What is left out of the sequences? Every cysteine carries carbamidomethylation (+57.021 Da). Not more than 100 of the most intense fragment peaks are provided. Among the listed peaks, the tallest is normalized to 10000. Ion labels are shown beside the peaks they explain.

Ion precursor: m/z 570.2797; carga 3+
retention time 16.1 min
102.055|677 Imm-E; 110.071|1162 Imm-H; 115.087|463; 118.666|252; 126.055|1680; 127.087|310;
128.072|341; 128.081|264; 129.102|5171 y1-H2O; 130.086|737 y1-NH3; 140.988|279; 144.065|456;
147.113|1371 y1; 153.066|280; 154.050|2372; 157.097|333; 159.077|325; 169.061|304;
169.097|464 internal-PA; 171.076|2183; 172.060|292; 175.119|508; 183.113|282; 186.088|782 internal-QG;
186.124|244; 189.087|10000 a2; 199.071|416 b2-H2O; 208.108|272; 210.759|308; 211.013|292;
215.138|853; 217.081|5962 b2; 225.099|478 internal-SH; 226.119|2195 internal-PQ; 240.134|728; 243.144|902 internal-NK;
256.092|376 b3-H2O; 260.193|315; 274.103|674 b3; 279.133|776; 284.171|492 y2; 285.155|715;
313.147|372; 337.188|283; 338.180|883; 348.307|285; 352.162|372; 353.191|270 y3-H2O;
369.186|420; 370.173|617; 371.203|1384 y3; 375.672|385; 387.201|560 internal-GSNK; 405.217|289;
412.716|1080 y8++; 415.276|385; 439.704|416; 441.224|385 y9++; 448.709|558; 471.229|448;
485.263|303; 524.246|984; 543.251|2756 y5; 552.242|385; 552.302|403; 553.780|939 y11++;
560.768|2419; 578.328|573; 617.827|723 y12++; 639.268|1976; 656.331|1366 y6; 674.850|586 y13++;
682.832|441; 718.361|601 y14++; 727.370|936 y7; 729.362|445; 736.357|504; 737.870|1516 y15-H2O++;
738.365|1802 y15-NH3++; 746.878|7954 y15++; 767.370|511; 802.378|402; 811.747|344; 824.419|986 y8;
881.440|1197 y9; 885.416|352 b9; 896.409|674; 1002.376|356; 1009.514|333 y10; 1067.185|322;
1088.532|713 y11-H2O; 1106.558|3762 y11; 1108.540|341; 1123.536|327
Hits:
  SEGSNKPQGPALGDSHK (prob. 0.99)
Formula: C70H113N23O27
Mass error: -0.2 ppm
Share of listed intensity explained: 65%
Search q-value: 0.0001
From protein: BAT2 N-terminal domain-containing protein (AXG93_1487s1160, A0A176WN51)
Species: Marchantia polymorpha

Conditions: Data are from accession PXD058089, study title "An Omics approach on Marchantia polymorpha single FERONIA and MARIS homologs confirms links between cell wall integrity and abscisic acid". Derived from Marchantia polymorpha. Experimental condition: run type: fraction series; material: thallus with rhizoids; pooled conditions: Tak-1, Tak-2, Mpfer-1, Mpmri-1; extract: strong cation exchange fractionation; fraction: SCX fraction 7. The protease used was trypsin. Which instrument and fragmentation? Q Exactive Plus and HCD.